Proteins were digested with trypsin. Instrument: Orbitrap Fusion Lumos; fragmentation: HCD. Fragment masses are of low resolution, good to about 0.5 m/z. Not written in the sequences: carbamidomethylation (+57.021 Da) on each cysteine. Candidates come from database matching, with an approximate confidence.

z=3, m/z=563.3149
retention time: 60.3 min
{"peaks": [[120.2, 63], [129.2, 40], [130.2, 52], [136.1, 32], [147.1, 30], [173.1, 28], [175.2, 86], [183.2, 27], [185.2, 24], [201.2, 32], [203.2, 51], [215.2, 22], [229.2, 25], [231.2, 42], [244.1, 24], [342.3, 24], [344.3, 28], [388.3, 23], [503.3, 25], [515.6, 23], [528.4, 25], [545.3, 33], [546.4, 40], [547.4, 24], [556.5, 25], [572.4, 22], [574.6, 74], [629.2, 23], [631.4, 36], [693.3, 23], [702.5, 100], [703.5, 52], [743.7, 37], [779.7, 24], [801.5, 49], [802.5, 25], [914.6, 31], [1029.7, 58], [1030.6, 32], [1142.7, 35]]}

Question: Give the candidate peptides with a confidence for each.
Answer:
* MATELLDLVAQDKLK - 0.99

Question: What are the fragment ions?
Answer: y1-18 (129.2); y1 (147.1); a2 (175.2); b2-18 (185.2); b2 (203.2); y9^3+ (344.3); y3 (388.3); y4 (503.3); y9^2+ (515.6); b5-18 (528.4); b5 (546.4); y5 (631.4); y12^2+ (693.3); y6 (702.5); y6 isotope (703.5); y13^2+ (743.7); y7 (801.5); y7 isotope (802.5); y8 (914.6); y9 (1029.7); y9 isotope (1030.6); y10 (1142.7)

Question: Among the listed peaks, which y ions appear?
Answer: y1, y3, y4, y5, y6, y7, y8, y9, y10, y12 and y13.

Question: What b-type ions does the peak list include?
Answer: b2 and b5.